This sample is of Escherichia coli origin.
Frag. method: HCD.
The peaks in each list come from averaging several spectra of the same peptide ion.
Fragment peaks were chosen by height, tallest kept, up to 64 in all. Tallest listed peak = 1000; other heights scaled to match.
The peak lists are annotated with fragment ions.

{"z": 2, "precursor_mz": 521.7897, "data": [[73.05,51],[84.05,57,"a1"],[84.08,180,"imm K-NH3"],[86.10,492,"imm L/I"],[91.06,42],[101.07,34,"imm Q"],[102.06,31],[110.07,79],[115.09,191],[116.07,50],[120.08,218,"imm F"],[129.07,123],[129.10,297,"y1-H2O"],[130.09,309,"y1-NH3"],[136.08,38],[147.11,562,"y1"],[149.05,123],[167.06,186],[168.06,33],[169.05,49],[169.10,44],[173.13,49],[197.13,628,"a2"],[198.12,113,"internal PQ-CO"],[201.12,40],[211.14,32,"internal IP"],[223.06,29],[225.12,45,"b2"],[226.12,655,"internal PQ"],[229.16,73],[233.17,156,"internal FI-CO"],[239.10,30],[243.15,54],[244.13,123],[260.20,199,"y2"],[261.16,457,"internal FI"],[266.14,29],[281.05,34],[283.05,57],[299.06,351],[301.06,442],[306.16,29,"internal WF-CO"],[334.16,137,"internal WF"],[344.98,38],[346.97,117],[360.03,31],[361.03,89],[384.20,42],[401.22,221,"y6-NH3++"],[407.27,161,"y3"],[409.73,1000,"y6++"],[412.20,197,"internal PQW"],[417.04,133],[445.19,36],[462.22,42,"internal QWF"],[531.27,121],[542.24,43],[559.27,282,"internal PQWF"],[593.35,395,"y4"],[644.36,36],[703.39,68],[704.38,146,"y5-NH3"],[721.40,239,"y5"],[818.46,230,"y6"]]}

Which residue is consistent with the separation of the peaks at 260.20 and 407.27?
The interval measures 147.07 and matches phenylalanine (F), residue mass 147.07.

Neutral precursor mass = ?
1041.565 Da [(m/z − 1.00728) × 2].

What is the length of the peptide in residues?
It contains 8 residues.

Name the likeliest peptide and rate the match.
* E(pyro)IPQWFIK, 0.99

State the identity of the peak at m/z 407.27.
mz=407.27; ion=y3; description=the last 3 residues (FIK), charge 1+

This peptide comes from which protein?
Leucine--tRNA ligase (leuS, P07813), residues 187 to 194.

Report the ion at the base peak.
The ion y6++ gives the peak at m/z 409.73; it corresponds to the last 6 residues (PQWFIK), charge 2+.